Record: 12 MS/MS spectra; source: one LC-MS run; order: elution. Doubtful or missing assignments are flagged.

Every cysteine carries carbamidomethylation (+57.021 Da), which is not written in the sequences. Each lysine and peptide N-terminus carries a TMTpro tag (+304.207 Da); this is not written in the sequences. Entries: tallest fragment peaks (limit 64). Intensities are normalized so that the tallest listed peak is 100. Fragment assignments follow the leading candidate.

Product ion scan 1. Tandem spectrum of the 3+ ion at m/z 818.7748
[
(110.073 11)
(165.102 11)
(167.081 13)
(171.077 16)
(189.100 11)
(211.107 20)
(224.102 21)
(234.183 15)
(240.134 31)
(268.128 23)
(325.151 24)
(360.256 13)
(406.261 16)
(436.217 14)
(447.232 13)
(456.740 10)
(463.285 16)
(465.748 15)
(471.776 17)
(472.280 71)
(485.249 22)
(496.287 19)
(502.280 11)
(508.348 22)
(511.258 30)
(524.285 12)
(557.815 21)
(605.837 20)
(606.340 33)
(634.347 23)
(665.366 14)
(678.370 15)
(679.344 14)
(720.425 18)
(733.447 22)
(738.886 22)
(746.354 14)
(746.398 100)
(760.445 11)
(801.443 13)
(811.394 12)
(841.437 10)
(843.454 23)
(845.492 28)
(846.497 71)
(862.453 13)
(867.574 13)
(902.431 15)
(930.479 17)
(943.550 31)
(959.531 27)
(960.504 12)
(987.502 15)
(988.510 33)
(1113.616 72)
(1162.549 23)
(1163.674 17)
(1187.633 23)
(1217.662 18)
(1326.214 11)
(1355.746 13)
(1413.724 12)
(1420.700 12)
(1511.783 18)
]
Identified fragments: 508.348 is y2, 733.447 is y5, 846.497 is y6, 943.550 is y7, 472.280 is y7++, 1113.616 is y9, 605.837 is y10++, 634.347 is y11++, 406.261 is b1, 463.285 is b2, 746.398 is b5, 843.454 is b6, 930.479 is b7, 987.502 is b8, 1187.633 is b10, 1511.783 is b14, 171.077 is int(GP[Oxidation]), 211.107 is int(PP[Oxidation]), 268.128 is int(P[Oxidation]GP), 325.151 is int(GPP[Oxidation]G), 436.217 is int(PP[Oxidation]GPA)
Proposed sequence: TGP[Oxidation]P[Oxidation]GPSGISGPP[Oxidation]GPP[Oxidation]GPAGK - 0.75
Neutral mass: 2453.303 Da

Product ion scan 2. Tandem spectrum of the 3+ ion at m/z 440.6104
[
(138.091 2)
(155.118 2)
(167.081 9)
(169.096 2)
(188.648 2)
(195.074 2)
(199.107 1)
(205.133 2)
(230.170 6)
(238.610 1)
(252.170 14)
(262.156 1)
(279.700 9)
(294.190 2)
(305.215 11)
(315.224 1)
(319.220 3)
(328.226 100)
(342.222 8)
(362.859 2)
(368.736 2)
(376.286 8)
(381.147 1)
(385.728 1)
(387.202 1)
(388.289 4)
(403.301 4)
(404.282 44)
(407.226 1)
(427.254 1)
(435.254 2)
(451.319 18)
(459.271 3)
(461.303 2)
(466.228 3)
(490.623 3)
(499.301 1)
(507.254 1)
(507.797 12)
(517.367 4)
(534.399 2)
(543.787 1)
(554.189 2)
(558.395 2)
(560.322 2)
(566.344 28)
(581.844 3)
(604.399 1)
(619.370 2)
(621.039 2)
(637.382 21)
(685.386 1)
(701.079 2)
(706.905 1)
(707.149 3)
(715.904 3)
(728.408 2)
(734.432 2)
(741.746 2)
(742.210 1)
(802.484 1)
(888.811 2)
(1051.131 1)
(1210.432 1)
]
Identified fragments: 451.319 is y1, 566.344 is y2, 637.382 is y3, 734.432 is y4, 404.282 is b1, 517.367 is b2, 619.370 is y3-H2O, 376.286 is a1, 558.395 is a3, 305.215 is intact tag
Proposed sequence: VLS[Dehydrated]PADK - 0.90
Modifications: dehydration on S3
Calculated monoisotopic mass: 1318.8106 Da
Bond coverage: 6 of 6
Neutral mass: 1318.809 Da

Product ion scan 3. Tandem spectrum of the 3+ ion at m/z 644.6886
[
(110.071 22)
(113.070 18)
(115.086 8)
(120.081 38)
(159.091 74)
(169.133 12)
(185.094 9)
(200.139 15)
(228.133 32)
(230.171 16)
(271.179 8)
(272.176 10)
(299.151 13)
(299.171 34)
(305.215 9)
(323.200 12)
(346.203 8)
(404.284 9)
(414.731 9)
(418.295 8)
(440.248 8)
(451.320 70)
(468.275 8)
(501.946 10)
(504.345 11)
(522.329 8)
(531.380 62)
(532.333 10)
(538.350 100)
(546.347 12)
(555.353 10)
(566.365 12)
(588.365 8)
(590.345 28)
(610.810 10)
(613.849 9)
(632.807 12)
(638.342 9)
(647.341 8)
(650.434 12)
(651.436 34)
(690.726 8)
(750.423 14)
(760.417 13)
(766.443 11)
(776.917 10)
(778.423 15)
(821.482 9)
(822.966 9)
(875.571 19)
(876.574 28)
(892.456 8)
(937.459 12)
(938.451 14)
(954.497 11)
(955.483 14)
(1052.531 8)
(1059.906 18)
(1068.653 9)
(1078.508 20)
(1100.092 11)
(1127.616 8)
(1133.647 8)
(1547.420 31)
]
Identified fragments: 451.320 is y1, 538.350 is y2, 651.436 is y3, 590.345 is b3, 778.423 is b5, 938.451 is b6, 776.917 is y10-NH3++, 760.417 is b5-H2O, 159.091 is imm(W), 305.215 is intact tag
Proposed sequence: GLDTSCRWLSK isolated at M+1 - 0.90
Modifications: only the fixed ones
Calculated monoisotopic mass: 1930.0592 Da
Bond coverage: 6 of 10
Neutral mass: 1931.044 Da (M+1 peak)

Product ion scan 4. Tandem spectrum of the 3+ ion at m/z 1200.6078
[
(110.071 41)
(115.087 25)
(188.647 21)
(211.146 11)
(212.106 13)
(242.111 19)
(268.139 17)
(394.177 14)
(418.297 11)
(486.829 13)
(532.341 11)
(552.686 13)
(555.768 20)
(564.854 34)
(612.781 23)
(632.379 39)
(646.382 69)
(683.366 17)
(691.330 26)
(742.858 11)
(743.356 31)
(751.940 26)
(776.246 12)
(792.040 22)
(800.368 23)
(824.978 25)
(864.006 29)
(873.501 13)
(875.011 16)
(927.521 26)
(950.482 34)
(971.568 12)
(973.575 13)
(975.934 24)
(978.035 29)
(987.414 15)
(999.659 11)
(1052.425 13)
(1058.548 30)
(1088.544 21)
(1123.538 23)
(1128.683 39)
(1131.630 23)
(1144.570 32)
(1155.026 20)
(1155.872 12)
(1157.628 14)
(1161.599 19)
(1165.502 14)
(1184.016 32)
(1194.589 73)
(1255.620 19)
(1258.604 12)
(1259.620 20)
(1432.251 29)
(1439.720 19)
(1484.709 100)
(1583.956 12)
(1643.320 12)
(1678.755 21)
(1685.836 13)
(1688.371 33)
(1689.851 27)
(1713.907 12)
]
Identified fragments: 950.482 is y7, 1144.570 is y9, 1258.604 is y10, 1484.709 is y12, 742.858 is y12++, 800.368 is y13++, 975.934 is y16++, 999.659 is b3, 1128.683 is b4, 564.854 is b4++, 646.382 is b5++, 824.978 is b8++, 1194.589 is prec-NH3+++, 110.071 is imm(H), 743.356 is y12++ 13C
Proposed sequence: YKVEYPIM[Oxidation]YSTDPENGHIFNCIQR isolated at M+1 - 0.80 or YKVEYP[Oxidation]IMYSTDPENGHIFNCIQR isolated at M+1 - 0.05
Positional isomers that this scan does not fully resolve.
Neutral mass: 3598.802 Da (M+1 peak)

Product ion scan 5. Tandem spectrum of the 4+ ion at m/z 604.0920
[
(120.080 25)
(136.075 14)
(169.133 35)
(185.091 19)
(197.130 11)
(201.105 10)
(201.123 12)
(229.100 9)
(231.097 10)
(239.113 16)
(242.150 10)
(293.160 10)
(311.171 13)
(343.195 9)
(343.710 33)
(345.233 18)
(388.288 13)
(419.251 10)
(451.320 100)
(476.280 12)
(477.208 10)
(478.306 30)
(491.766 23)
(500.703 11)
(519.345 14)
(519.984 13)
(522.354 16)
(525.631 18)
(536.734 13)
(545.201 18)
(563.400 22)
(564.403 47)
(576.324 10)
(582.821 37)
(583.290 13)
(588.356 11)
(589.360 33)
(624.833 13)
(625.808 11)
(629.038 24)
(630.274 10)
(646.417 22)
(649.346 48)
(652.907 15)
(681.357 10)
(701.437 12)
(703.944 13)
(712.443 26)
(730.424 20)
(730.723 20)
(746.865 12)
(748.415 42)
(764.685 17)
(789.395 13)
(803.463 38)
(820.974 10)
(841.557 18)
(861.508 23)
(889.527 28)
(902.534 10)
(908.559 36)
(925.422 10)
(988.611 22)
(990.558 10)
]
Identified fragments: 451.320 is y1, 522.354 is y2, 491.766 is y6++, 990.558 is y15++, 649.346 is b3, 748.415 is b4, 861.508 is b5, 582.821 is y8-H2O++
Proposed sequence: QTDVLQQLSIQM[Oxidation]ANAK isolated at M+1 - 0.75
Neutral mass: 2412.339 Da (M+1 peak)

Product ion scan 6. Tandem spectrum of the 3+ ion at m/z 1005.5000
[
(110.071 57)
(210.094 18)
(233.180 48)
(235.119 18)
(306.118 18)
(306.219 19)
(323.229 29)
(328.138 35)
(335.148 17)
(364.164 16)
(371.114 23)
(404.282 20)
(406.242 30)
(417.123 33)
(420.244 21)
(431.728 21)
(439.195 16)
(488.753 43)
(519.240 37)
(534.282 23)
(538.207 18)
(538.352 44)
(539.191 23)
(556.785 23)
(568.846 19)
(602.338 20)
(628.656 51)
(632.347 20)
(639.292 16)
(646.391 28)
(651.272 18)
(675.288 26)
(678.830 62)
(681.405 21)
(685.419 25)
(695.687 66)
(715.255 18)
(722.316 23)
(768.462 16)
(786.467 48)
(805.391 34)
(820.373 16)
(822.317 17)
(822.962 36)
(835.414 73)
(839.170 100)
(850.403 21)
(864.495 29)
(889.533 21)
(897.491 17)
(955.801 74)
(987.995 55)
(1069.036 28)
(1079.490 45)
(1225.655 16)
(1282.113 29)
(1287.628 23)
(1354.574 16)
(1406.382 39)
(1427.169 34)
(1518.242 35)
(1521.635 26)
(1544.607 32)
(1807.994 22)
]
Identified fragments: 538.352 is y2, 685.419 is y3, 786.467 is y4, 556.785 is b6++, 768.462 is y4-H2O, 681.405 is a3, 110.071 is imm(H)
Proposed sequence: FWAHEHWGLDDPADVM[Oxidation]TFSK isolated at M+1 - 0.50
Neutral mass: 3013.478 Da (M+1 peak)

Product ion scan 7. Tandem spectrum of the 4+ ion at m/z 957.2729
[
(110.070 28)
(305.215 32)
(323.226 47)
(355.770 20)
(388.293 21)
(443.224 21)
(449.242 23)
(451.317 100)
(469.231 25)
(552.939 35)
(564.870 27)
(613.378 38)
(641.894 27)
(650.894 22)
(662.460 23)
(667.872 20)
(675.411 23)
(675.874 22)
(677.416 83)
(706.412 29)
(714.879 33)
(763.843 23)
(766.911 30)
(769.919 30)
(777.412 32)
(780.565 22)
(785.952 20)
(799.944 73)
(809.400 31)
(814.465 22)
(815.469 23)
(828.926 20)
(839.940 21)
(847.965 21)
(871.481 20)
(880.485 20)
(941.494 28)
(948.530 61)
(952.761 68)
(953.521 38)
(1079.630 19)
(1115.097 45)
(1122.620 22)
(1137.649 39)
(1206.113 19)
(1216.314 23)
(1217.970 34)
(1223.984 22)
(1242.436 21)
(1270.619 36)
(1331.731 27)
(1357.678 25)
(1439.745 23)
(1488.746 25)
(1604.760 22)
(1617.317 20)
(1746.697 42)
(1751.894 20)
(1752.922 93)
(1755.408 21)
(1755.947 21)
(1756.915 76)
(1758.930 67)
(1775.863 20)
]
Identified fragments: 451.317 is y1, 814.465 is y11++, 1758.930 is y12, 613.378 is b5++, 641.894 is b6++, 706.412 is b7++, 847.965 is b10++, 1206.113 is b16++, 871.481 is y12-NH3++, 305.215 is intact tag
Proposed sequence: KLNFNGEGEPEELMVDNWRPAQPLK isolated at M+2 - 0.85
Modifications: only the fixed ones
Calculated monoisotopic mass: 3823.0549 Da
Bond coverage: 8 of 24
Neutral mass: 3825.062 Da (M+2 peak)

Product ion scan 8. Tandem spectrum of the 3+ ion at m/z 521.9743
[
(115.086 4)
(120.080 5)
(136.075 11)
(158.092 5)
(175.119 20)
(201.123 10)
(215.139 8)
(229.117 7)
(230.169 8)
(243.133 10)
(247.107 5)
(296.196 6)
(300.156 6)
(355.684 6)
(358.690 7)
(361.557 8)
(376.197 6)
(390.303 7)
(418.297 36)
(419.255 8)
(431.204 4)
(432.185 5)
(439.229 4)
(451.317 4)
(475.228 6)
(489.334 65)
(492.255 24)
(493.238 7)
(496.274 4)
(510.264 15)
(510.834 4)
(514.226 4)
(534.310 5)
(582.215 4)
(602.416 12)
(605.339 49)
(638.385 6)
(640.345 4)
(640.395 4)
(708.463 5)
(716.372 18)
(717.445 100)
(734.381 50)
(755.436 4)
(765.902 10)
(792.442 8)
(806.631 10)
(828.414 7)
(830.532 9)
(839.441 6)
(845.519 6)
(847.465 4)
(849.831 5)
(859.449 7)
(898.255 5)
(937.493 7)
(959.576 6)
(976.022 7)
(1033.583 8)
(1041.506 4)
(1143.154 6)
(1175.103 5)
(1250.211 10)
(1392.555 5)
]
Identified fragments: none
Proposed sequence: no peptide assigned
Neutral mass: 1562.901 Da

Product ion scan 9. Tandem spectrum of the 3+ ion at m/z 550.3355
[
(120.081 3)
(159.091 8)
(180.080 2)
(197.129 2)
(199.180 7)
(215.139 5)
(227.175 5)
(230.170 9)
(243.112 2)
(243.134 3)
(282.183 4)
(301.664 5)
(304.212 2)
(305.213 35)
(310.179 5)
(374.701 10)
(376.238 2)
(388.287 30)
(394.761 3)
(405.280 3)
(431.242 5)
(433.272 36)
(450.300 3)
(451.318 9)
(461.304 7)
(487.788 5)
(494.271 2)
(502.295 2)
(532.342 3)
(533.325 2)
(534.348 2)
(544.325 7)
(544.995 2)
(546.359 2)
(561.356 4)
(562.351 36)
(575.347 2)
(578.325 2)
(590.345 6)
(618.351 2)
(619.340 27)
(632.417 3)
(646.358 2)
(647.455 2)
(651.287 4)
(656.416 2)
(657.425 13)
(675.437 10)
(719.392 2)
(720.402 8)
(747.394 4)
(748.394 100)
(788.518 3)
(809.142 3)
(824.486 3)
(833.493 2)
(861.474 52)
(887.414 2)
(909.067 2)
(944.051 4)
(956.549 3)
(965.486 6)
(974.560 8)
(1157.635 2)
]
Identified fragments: 451.318 is y1, 562.351 is y2, 675.437 is y3, 788.518 is y4, 394.761 is y4++, 433.272 is b1, 748.394 is b3, 861.474 is b4, 974.560 is b5, 657.425 is y3-H2O, 956.549 is b5-H2O, 405.280 is a1, 720.402 is a3, 544.325 is prec-H2O+++, 199.180 is int(LL-CO), 215.139 is int(EL-CO), 227.175 is int(LL), 243.134 is int(EL), 159.091 is imm(W), 305.213 is intact tag
Proposed sequence: QWELLLE[Dehydrated]K - 0.90
Modifications: dehydration on E7
Calculated monoisotopic mass: 1647.9845 Da
Bond coverage: 6 of 7
Neutral mass: 1647.985 Da

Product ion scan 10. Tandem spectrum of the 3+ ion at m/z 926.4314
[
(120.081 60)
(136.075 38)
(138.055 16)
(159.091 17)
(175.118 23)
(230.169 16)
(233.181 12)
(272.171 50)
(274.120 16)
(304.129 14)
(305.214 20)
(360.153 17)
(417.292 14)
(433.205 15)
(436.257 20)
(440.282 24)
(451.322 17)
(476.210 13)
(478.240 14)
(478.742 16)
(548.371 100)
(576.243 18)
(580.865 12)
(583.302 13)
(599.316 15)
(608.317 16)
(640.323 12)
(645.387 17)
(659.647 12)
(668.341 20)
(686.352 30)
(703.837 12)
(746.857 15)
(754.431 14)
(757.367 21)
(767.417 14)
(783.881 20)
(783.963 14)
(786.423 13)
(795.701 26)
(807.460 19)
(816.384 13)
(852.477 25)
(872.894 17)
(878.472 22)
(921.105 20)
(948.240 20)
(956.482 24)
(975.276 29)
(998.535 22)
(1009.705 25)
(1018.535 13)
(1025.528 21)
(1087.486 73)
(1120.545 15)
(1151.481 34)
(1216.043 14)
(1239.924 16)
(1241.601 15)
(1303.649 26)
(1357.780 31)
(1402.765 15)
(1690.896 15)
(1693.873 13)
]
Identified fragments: 175.118 is y1, 1151.481 is y10, 576.243 is y10++, 436.257 is b1, 599.316 is b2, 686.352 is b3, 956.482 is b6, 1087.486 is y10-CH4SO, 668.341 is b3-H2O, 767.417 is b4-H2O, 120.081 is imm(F), 136.075 is imm(Y), 305.214 is intact tag
Proposed sequence: MYSVNGYTFGSLPGLSM[Oxidation]CAEDR isolated at M+2 - 0.40 or MYSVNGYTFGSLP[Oxidation]GLSMCAEDR isolated at M+2 - 0.35
Positional isomers that this scan does not fully resolve.
Neutral mass: 2776.272 Da (M+2 peak)

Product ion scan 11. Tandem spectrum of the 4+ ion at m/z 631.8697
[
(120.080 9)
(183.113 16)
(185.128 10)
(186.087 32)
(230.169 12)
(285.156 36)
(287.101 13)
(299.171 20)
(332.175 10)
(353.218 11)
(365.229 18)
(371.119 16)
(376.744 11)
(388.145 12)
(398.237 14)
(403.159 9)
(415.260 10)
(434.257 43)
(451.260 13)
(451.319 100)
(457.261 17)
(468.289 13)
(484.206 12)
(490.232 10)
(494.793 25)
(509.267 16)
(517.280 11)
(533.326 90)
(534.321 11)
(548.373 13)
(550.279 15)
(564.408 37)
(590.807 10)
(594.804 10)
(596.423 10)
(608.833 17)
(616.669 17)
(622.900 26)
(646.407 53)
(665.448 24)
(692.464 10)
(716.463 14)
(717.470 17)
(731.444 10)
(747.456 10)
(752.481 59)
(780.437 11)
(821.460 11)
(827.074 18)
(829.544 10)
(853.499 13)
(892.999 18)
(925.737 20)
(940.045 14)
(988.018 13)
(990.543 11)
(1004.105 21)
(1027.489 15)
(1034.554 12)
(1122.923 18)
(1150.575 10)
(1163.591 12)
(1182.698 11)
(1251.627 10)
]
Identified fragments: 451.319 is y1, 564.408 is y2, 665.448 is y3, 752.481 is y4, 376.744 is y4++, 434.257 is b1, 533.326 is b2, 646.407 is b3, 747.456 is b4, 622.900 is y9-H2O++, 285.156 is int(GQV), 299.171 is int(IGQ), 388.145 is int(TGND), 398.237 is int(VIGQ)
Proposed sequence: EVLTGNDEVIGQVLSTLK isolated at M+1 - 0.90
Modifications: only the fixed ones
Calculated monoisotopic mass: 2522.4453 Da
Bond coverage: 8 of 17
Neutral mass: 2523.450 Da (M+1 peak)

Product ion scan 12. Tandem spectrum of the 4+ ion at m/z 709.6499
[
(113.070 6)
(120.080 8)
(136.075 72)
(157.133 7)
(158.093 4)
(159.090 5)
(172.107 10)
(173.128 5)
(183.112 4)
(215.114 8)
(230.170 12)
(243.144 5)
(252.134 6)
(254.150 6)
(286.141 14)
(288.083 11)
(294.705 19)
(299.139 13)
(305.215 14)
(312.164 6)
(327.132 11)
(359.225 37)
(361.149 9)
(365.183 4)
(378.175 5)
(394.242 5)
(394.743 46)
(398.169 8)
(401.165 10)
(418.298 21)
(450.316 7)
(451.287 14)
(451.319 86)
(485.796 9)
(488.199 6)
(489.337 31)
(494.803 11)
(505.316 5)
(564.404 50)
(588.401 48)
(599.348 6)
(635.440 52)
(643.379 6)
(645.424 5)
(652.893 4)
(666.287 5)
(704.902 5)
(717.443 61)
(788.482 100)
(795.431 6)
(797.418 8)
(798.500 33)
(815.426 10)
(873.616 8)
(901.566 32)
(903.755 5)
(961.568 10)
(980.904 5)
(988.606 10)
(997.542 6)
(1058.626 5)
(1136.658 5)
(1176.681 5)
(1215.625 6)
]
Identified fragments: 451.319 is y1, 564.404 is y2, 635.440 is y3, 798.500 is y4, 961.568 is y5, 418.298 is b1, 489.337 is b2, 588.401 is b3, 717.443 is b4, 788.482 is b5, 901.566 is b6, 988.606 is b7, 704.902 is prec-NH3++++, 286.141 is int(LDG), 288.083 is int(DGD), 299.139 is int(YY-CO), 327.132 is int(YY), 398.169 is int(YYA), 401.165 is int(LDGD), 136.075 is imm(Y), 305.215 is intact tag
Proposed sequence: LAVEALSSLDGDLAGRYYALK isolated at M+2 - 0.90
Modifications: only the fixed ones
Calculated monoisotopic mass: 2832.5882 Da
Bond coverage: 12 of 20
Neutral mass: 2834.570 Da (M+2 peak)

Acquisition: Sample from Homo sapiens. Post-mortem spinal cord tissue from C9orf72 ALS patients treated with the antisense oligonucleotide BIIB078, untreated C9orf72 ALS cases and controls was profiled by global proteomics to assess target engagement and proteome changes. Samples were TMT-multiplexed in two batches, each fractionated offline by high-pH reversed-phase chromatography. Conditions of this sample: run type: fraction series; material: spinal cord tissue; extract: high-pH reversed-phase peptide fraction; fraction: 05. Proteolytic enzyme: trypsin. Instrument: Orbitrap Astral; fragmentation: HCD.